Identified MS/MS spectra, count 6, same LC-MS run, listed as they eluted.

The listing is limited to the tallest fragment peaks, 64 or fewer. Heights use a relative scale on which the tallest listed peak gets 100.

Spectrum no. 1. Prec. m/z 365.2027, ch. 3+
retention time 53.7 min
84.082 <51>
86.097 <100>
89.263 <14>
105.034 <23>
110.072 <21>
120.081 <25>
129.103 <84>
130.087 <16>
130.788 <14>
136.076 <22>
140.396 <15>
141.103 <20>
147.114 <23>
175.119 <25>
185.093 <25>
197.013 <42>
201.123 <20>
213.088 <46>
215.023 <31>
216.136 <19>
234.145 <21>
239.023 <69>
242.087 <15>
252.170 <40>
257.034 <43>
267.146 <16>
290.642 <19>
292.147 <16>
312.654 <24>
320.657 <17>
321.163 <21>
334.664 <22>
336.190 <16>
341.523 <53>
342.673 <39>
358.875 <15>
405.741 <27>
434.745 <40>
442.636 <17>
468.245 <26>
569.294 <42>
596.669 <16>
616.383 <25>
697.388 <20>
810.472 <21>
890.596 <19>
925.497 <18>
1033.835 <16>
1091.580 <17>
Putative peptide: APDLKTSFSK [99%]
Observed mass: 1092.586 Da
Labelled peaks: 84.082 [Imm-K-NH3], 86.097 [Imm-L/I], 120.081 [Imm-F], 129.103 [y1-H2O], 130.087 [y1-NH3], 141.103 [a2], 147.114 [y1], 216.136 [y2-H2O], 234.145 [y2], 341.523 [y9+++], 405.741 [y7++], 468.245 [y4], 569.294 [y5], 697.388 [y6], 810.472 [y7], 925.497 [y8]

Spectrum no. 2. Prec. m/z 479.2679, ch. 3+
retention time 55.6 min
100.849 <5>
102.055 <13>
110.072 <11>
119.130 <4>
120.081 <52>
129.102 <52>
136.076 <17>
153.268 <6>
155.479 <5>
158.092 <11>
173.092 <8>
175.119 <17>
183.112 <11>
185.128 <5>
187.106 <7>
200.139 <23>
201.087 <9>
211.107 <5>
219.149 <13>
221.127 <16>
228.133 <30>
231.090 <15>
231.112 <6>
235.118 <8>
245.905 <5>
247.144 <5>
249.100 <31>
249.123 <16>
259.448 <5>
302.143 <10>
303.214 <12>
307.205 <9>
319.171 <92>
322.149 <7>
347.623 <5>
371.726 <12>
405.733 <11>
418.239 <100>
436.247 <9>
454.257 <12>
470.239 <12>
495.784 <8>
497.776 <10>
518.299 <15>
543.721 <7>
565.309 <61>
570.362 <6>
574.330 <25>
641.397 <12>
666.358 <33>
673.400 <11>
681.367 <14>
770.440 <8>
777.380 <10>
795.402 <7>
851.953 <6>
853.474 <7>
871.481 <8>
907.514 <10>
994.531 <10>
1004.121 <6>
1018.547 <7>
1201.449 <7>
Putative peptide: AKKELAETFVSGR [98%]
Observed mass: 1434.782 Da
Labelled peaks: 102.055 [Imm-E], 120.081 [Imm-F], 158.092 [y1-NH3], 173.092 [internal AE-CO], 175.119 [y1], 183.112 [b2-NH3], 185.128 [internal LA], 187.106 [internal VS], 200.139 [b2], 201.087 [internal AE], 219.149 [internal FV-CO], 221.127 [internal TF-CO], 231.112 [internal TF-H2O], 247.144 [internal FV], 249.123 [internal TF], 302.143 [y3-NH3], 319.171 [y3], 418.239 [y4], 436.247 [b8++], 565.309 [y5], 570.362 [b5], 641.397 [b6], 666.358 [y6], 770.440 [b7], 777.380 [y7-H2O], 795.402 [y7], 853.474 [b8-H2O], 871.481 [b8], 1018.547 [b9]

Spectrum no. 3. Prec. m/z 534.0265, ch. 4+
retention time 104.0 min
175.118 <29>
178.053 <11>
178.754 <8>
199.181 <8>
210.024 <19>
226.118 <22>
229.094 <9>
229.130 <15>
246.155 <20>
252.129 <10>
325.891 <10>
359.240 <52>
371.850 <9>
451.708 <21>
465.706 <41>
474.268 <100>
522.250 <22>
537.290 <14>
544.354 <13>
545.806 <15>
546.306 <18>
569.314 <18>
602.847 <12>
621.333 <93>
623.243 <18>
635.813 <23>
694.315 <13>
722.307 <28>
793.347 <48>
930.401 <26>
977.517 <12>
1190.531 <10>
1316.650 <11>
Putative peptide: (pyro)-QDTTHGVAHLLNNKFDIAR [99%]
Observed mass: 2132.077 Da
Labelled peaks: 175.118 [y1], 229.094 [internal NN], 229.130 [y2-NH3], 246.155 [y2], 359.240 [y3], 465.706 [b9++], 474.268 [y4], 522.250 [b10++], 537.290 [y9-NH3++], 545.806 [y9++], 546.306 [y9++ isotope], 621.333 [y5], 623.243 [b6], 635.813 [b12++], 694.315 [a7], 722.307 [b7], 793.347 [b8], 930.401 [b9], 977.517 [y8]

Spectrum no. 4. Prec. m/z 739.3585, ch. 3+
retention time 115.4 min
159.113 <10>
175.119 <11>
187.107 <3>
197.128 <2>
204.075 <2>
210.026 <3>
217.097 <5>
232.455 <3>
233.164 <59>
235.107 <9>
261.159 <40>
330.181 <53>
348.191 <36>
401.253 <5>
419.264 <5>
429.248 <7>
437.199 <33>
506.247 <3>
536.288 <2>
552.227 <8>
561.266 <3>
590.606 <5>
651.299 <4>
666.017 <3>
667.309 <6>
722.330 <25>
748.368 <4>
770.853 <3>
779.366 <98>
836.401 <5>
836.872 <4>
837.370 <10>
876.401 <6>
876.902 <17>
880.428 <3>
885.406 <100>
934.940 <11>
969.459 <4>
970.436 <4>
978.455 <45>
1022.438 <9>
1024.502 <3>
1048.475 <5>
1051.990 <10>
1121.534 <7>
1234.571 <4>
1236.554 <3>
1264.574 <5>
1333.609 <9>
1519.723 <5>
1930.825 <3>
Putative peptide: LFSVPDHREIGQDAVDMMR [99%]
Observed mass: 2215.054 Da
Labelled peaks: 159.113 [internal SV-CO], 175.119 [y1], 187.107 [internal SV], 197.128 [internal VP], 217.097 [internal FS-H2O], 233.164 [a2], 235.107 [internal FS], 261.159 [b2], 330.181 [b3-H2O], 348.191 [b3], 429.248 [b4-H2O], 437.199 [y3], 506.247 [internal PDHR], 552.227 [y4], 651.299 [y5], 722.330 [y6], 748.368 [internal PDHREI], 770.853 [y13-NH3++], 779.366 [y13++], 836.872 [y14++], 876.401 [y15-H2O++], 885.406 [y15++], 934.940 [y16++], 969.459 [y17-H2O++], 978.455 [y17++], 1022.438 [y9], 1051.990 [y18++], 1264.574 [y11]

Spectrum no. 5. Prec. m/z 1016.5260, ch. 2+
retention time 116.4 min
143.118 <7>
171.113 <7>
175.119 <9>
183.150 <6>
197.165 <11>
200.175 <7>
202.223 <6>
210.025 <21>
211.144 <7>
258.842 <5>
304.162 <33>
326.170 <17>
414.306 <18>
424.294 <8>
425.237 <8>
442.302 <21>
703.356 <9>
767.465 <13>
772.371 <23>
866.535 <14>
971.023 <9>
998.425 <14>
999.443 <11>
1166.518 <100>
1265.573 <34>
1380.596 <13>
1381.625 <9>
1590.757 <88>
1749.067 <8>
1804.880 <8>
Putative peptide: KVTLPLDVPAPYTSMDER [90%]
Taxon: Trypanosoma cruzi; Observed mass: 2031.037 Da
Labelled peaks: 175.119 [y1], 200.175 [a2], 211.144 [b2-NH3], 304.162 [y2], 326.170 [internal PLD], 414.306 [a4], 424.294 [b4-H2O], 425.237 [internal PLDV], 442.302 [b4], 767.465 [b7], 866.535 [b8], 998.425 [y8], 1166.518 [y10], 1265.573 [y11], 1380.596 [y12], 1590.757 [y14], 1804.880 [y16]

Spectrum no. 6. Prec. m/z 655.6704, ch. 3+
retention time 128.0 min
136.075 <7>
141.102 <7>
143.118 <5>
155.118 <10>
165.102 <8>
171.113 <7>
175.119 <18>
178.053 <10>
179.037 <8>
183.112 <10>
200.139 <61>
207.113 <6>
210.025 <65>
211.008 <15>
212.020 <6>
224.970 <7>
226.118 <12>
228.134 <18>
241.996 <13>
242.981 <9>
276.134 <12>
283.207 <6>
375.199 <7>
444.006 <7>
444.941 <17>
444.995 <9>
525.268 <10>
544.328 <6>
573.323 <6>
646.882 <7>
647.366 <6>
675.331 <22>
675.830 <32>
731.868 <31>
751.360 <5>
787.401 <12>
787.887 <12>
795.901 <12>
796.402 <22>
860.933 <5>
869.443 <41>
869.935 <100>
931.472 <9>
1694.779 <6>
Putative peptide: NIFQLASQVEFDGRGQR [90%]
Observed mass: 1963.989 Da
Labelled peaks: 175.119 [y1], 200.139 [a2], 228.134 [b2], 375.199 [b3], 573.323 [y5], 675.331 [y12++], 675.830 [y12++ isotope], 731.868 [y13++], 787.401 [y14-NH3++], 795.901 [y14++], 796.402 [y14++ isotope], 860.933 [y15-NH3++], 869.443 [y15++]

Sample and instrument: The study's record names Leishmania tarentolae and Trypanosoma cruzi cruzi. The digest was prepared with trypsin. MS/MS acquired on Q Exactive.